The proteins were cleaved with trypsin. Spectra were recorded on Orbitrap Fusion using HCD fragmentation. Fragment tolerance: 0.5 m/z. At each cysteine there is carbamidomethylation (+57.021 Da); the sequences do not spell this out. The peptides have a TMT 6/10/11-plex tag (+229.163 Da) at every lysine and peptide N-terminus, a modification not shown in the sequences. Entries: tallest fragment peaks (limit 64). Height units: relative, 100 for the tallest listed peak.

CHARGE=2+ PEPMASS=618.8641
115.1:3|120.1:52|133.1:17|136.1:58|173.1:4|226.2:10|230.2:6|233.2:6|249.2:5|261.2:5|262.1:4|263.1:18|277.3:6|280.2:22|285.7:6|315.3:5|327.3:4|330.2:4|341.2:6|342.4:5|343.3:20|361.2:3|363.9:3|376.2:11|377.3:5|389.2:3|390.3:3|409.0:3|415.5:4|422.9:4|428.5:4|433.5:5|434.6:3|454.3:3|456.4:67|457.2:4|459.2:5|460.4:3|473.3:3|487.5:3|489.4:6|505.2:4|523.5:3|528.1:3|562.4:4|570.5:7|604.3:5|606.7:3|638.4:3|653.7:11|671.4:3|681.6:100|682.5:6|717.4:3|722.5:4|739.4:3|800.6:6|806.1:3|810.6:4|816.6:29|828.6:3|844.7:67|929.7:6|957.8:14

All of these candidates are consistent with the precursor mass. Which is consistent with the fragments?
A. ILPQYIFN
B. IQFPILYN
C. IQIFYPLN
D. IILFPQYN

A
Count the b and y ions that match: 7 for A, 4 for B, 3 for C and 3 for D.

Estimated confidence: very high, 99%
Ions assigned:
y1	133.1
y2	280.2
b1	343.3
b2	456.4
b4	681.6
b5	844.7
b6	957.8
y1-H2O	115.1
y2-NH3	263.1
y3-NH3	376.2
a1	315.3
a2	428.5
a5	816.6
Imm-F	120.1
Imm-Y	136.1
b2 isotope	457.2
b4 isotope	682.5